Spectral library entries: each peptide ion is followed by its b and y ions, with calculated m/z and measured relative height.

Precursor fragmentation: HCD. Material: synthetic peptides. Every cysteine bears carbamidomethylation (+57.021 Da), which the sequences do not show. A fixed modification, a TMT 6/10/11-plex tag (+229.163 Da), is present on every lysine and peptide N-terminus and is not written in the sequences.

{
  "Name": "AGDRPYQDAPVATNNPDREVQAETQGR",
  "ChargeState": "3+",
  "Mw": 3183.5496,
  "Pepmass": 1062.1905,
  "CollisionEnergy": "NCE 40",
  "data": {"175.119": [34.8, "y(1)"], "232.140": [12.1, "y(2)"], "301.207": [12.1, "b(1)"], "358.229": [4.5, "b(2)"], "360.199": [6.1, "y(3)"], "461.247": [42.4, "y(4)"], "473.256": [53.0, "b(3)"], "566.783": [75.8, "b(8)²⁺"], "587.302": [78.8, "y(10)²⁺"], "590.289": [9.1, "y(5)"], "602.301": [13.6, "b(9)²⁺"], "629.357": [15.1, "b(4)"], "650.828": [25.8, "b(10)²⁺"], "661.326": [18.2, "y(6)"], "693.342": [16.7, "y(12)²⁺"], "700.362": [25.8, "b(11)²⁺"], "735.881": [19.7, "b(12)²⁺"], "750.363": [6.1, "y(13)²⁺"], "786.404": [7.6, "b(13)²⁺"], "789.385": [13.6, "y(7)"], "843.426": [15.1, "b(14)²⁺"], "888.453": [28.8, "y(8)"], "893.427": [4.5, "y(16)²⁺"], "900.447": [10.6, "b(15)²⁺"], "991.488": [15.1, "y(18)²⁺"], "1006.487": [6.1, "b(17)²⁺"], "1017.496": [27.3, "y(9)"], "1027.006": [100.0, "y(19)²⁺"], "1084.538": [7.6, "b(18)²⁺"], "1132.558": [95.5, "b(8)"], "1173.597": [6.1, "y(10)"], "1203.596": [12.1, "b(9)"], "1278.607": [18.2, "y(23)²⁺"]}
}

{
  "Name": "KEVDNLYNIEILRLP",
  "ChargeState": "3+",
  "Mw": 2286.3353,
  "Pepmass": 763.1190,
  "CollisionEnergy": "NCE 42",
  "data": {"116.071": [7.0, "y(1)"], "229.155": [3.0, "y(2)"], "294.218": [6.0, "b(1)²⁺"], "358.739": [27.0, "b(2)²⁺"], "385.256": [5.0, "y(3)"], "408.273": [7.0, "b(3)²⁺"], "465.787": [100.0, "b(4)²⁺"], "498.340": [7.0, "y(4)"], "522.808": [84.0, "b(5)²⁺"], "579.350": [36.0, "b(6)²⁺"], "587.428": [5.0, "b(1)"], "611.424": [17.0, "y(5)"], "660.882": [15.0, "b(7)²⁺"], "716.471": [4.0, "b(2)"], "717.903": [39.0, "b(8)²⁺"], "740.466": [20.0, "y(6)"], "774.445": [12.0, "b(9)²⁺"], "838.967": [8.0, "b(10)²⁺"], "853.551": [15.0, "y(7)"], "930.566": [9.0, "b(4)"], "967.594": [22.0, "y(8)"], "1044.609": [13.0, "b(5)"], "1130.657": [16.0, "y(9)"], "1157.693": [5.0, "b(6)"], "1357.784": [8.0, "y(11)"]}
}

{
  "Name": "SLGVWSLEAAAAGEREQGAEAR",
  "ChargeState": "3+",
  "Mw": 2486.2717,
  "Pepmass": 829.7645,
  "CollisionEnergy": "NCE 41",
  "data": {"175.119": [69.0, "y(1)"], "246.156": [100.0, "y(2)"], "317.202": [52.0, "b(1)"], "375.199": [4.0, "y(3)"], "446.236": [4.0, "y(4)"], "458.733": [11.0, "y(8)²⁺"], "487.308": [71.0, "b(3)"], "503.257": [14.0, "y(5)"], "523.255": [1.0, "y(9)²⁺"], "551.765": [2.0, "y(10)²⁺"], "586.376": [81.0, "b(4)"], "587.284": [4.0, "y(11)²⁺"], "622.803": [3.0, "y(12)²⁺"], "631.316": [18.0, "y(6)"], "658.321": [6.0, "y(13)²⁺"], "693.840": [20.0, "y(14)²⁺"], "758.361": [5.0, "y(15)²⁺"], "760.358": [16.0, "y(7)"], "772.456": [31.0, "b(5)"], "814.903": [4.0, "y(16)²⁺"], "858.419": [9.0, "y(17)²⁺"], "859.488": [41.0, "b(6)"], "864.468": [2.0, "b(15)²⁺"], "916.460": [3.0, "y(8)"], "951.459": [12.0, "y(18)²⁺"], "972.572": [9.0, "b(7)"], "1000.993": [3.0, "y(19)²⁺"], "1021.529": [3.0, "b(18)²⁺"], "1029.504": [11.0, "y(20)²⁺"], "1057.047": [3.0, "b(19)²⁺"], "1086.046": [5.0, "y(21)²⁺"], "1101.614": [10.0, "b(8)"], "1121.569": [8.0, "b(20)²⁺"], "1172.651": [5.0, "b(9)"], "1314.725": [2.0, "b(11)"], "1386.672": [2.0, "y(14)"], "1515.715": [1.0, "y(15)"], "1628.799": [2.0, "y(16)"]}
}

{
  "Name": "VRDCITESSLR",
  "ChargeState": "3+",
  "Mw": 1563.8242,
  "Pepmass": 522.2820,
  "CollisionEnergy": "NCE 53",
  "data": {"175.119": [100.0, "y(1)"], "243.174": [13.0, "b(2)²⁺"], "288.203": [9.0, "y(2)"], "300.687": [44.0, "b(3)²⁺"], "329.239": [27.0, "b(1)"], "375.235": [8.0, "y(3)"], "380.702": [19.0, "b(4)²⁺"], "437.244": [4.0, "b(5)²⁺"], "462.267": [31.0, "y(4)"], "485.340": [3.0, "b(2)"], "487.768": [8.0, "b(6)²⁺"], "552.289": [9.0, "b(7)²⁺"], "591.310": [11.0, "y(5)"], "595.805": [2.0, "b(8)²⁺"], "600.367": [19.0, "b(3)"], "692.357": [16.0, "y(6)"], "760.397": [2.0, "b(4)"], "805.441": [3.0, "y(7)"], "873.481": [1.0, "b(5)"], "965.472": [3.0, "y(8)"], "1080.499": [1.0, "y(9)"]}
}

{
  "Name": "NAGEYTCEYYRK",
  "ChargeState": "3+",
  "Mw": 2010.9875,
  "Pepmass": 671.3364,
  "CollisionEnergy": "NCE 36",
  "data": {"266.692": [4.0, "y(2)²⁺"], "344.213": [56.0, "b(1)"], "376.276": [77.0, "y(1)"], "415.250": [28.0, "b(2)"], "429.755": [55.0, "y(4)²⁺"], "472.272": [17.0, "b(3)"], "494.277": [12.0, "y(5)²⁺"], "601.314": [100.0, "b(4)"], "624.816": [9.0, "y(7)²⁺"], "695.440": [5.0, "y(3)"], "706.348": [29.0, "y(8)²⁺"], "764.378": [49.0, "b(5)"], "799.380": [31.0, "y(10)²⁺"], "818.867": [15.0, "b(11)²⁺"], "834.898": [38.0, "y(11)²⁺"], "865.425": [31.0, "b(6)"], "1025.456": [14.0, "b(7)"], "1147.577": [12.0, "y(6)"], "1154.499": [28.0, "b(8)"], "1248.624": [10.0, "y(7)"], "1317.562": [6.0, "b(9)"], "1411.688": [9.0, "y(8)"], "1597.752": [5.0, "y(10)"]}
}

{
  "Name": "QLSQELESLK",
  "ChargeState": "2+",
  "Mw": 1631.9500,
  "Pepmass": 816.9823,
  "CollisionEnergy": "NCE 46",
  "data": {"358.229": [100.0, "b(1)"], "376.276": [32.0, "y(1)"], "471.313": [29.0, "b(2)"], "489.360": [11.0, "y(2)"], "558.345": [23.0, "b(3)"], "576.392": [14.0, "y(3)"], "686.403": [18.0, "b(4)"], "705.434": [6.0, "y(4)"], "815.446": [21.0, "b(5)"], "818.518": [3.0, "y(5)"], "928.530": [7.0, "b(6)"], "1057.573": [3.0, "b(7)"], "1144.605": [1.0, "b(8)"]}
}

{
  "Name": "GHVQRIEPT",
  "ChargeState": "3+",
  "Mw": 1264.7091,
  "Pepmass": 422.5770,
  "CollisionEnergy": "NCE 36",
  "data": {"120.066": [13.0, "y(1)"], "212.629": [30.0, "b(2)²⁺"], "217.118": [51.0, "y(2)"], "287.192": [22.0, "b(1)"], "326.192": [5.0, "b(4)²⁺"], "372.206": [6.0, "y(6)²⁺"], "404.243": [68.0, "b(5)²⁺"], "424.251": [87.0, "b(2)"], "460.785": [16.0, "b(6)²⁺"], "523.319": [10.0, "b(3)"], "525.306": [100.0, "b(7)²⁺"], "615.346": [5.0, "y(5)"], "651.378": [7.0, "b(4)"], "743.405": [17.0, "y(6)"], "842.473": [7.0, "y(7)"]}
}

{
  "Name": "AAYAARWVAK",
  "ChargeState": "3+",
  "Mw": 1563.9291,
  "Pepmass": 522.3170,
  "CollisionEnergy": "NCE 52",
  "data": {"301.207": [70.0, "b(1)"], "372.244": [100.0, "b(2)"], "376.276": [42.0, "y(1)"], "417.245": [12.0, "b(6)²⁺"], "447.313": [70.0, "y(2)"], "535.308": [87.0, "b(3)"], "546.381": [27.0, "y(3)"], "606.345": [63.0, "b(4)"], "677.382": [23.0, "b(5)"], "732.461": [7.0, "y(4)"]}
}

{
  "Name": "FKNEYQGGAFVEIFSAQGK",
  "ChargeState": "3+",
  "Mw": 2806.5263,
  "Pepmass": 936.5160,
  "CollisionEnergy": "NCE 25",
  "data": {"376.276": [14.3, "y(1)"], "433.297": [40.0, "y(2)"], "433.750": [5.7, "y(6)²⁺"], "489.295": [5.7, "b(4)²⁺"], "490.292": [2.9, "y(7)²⁺"], "561.356": [34.3, "y(3)"], "570.826": [2.9, "b(5)²⁺"], "632.393": [28.6, "y(4)"], "634.856": [17.1, "b(6)²⁺"], "663.366": [8.6, "b(7)²⁺"], "691.877": [8.6, "b(8)²⁺"], "713.401": [5.7, "y(11)²⁺"], "719.425": [57.1, "y(5)"], "727.396": [34.3, "b(9)²⁺"], "800.930": [54.3, "b(10)²⁺"], "850.464": [74.3, "b(11)²⁺"], "866.493": [62.8, "y(6)"], "914.985": [100.0, "b(12)²⁺"], "915.983": [8.6, "y(15)²⁺"], "971.527": [100.0, "b(13)²⁺"], "979.577": [22.9, "y(7)"], "1045.062": [68.6, "b(14)²⁺"], "1088.578": [31.4, "b(15)²⁺"], "1108.620": [42.8, "y(8)"], "1124.096": [17.1, "b(16)²⁺"], "1188.125": [37.1, "b(17)²⁺"], "1207.688": [14.3, "y(9)"], "1216.636": [8.6, "b(18)²⁺"], "1268.704": [2.9, "b(6)"], "1325.725": [17.1, "b(7)"], "1354.757": [8.6, "y(10)"], "1425.794": [2.9, "y(11)"], "1453.784": [2.9, "b(9)"], "1539.837": [5.7, "y(13)"], "1600.852": [2.9, "b(10)"]}
}

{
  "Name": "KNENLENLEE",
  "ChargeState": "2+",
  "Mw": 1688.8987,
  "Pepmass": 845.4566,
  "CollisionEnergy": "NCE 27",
  "data": {"148.060": [1.0, "y(1)"], "277.103": [4.0, "y(2)"], "390.187": [2.0, "y(3)"], "504.230": [1.0, "y(4)"], "529.324": [10.0, "b(5)²⁺"], "587.428": [4.0, "b(1)"], "593.845": [30.0, "b(6)²⁺"], "650.867": [71.0, "b(7)²⁺"], "701.471": [1.0, "b(2)"], "707.409": [72.0, "b(8)²⁺"], "771.930": [100.0, "b(9)²⁺"], "830.514": [3.0, "b(3)"], "944.557": [3.0, "b(4)"], "1057.641": [3.0, "b(5)"], "1186.683": [6.0, "b(6)"], "1300.726": [4.0, "b(7)"], "1413.810": [3.0, "b(8)"]}
}

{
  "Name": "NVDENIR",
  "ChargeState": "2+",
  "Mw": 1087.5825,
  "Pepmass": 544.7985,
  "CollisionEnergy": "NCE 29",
  "data": {"175.119": [41.0, "y(1)"], "288.203": [3.0, "y(2)"], "344.213": [11.0, "b(1)"], "402.246": [26.0, "y(3)"], "443.282": [8.0, "b(2)"], "531.289": [94.0, "y(4)"], "558.308": [100.0, "b(3)"], "646.315": [8.0, "y(5)"], "687.351": [34.0, "b(4)"], "745.384": [12.0, "y(6)"], "801.394": [53.0, "b(5)"], "914.478": [29.0, "b(6)"]}
}

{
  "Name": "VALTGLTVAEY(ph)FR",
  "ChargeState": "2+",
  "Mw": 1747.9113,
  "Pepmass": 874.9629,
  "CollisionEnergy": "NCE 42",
  "data": {"175.119": [61.0, "y(1)"], "322.187": [14.0, "y(2)"], "329.239": [100.0, "b(1)"], "400.276": [95.0, "b(2)"], "513.360": [45.0, "b(3)"], "565.217": [29.0, "y(3)"], "614.407": [17.0, "b(4)"], "671.429": [47.0, "b(5)"], "694.260": [7.0, "y(4)"], "765.297": [22.0, "y(5)"], "784.513": [25.0, "b(6)"], "864.365": [9.0, "y(6)"], "885.561": [21.0, "b(7)"], "965.413": [11.0, "y(7)"], "1135.518": [14.0, "y(9)"], "1236.566": [10.0, "y(10)"], "1420.687": [13.0, "y(12)"]}
}

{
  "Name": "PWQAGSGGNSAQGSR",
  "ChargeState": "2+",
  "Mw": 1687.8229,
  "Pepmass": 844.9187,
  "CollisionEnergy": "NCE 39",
  "data": {"175.119": [64.0, "y(1)"], "262.151": [11.0, "y(2)"], "319.172": [18.0, "y(3)"], "327.223": [8.0, "b(1)"], "447.231": [12.0, "y(4)"], "513.302": [60.0, "b(2)"], "518.268": [15.0, "y(5)"], "605.300": [13.0, "y(6)"], "641.361": [100.0, "b(3)"], "712.398": [50.0, "b(4)"], "719.343": [7.0, "y(7)"], "769.419": [25.0, "b(5)"], "776.365": [12.0, "y(8)"], "833.386": [25.0, "y(9)"], "856.451": [27.0, "b(6)"], "920.418": [16.0, "y(10)"], "970.494": [21.0, "b(8)"], "977.440": [61.0, "y(11)"], "1048.477": [62.0, "y(12)"], "1084.537": [21.0, "b(9)"], "1171.569": [8.0, "b(10)"], "1176.535": [26.0, "y(13)"], "1242.606": [12.0, "b(11)"], "1362.615": [21.0, "y(14)"], "1514.719": [23.0, "b(14)"]}
}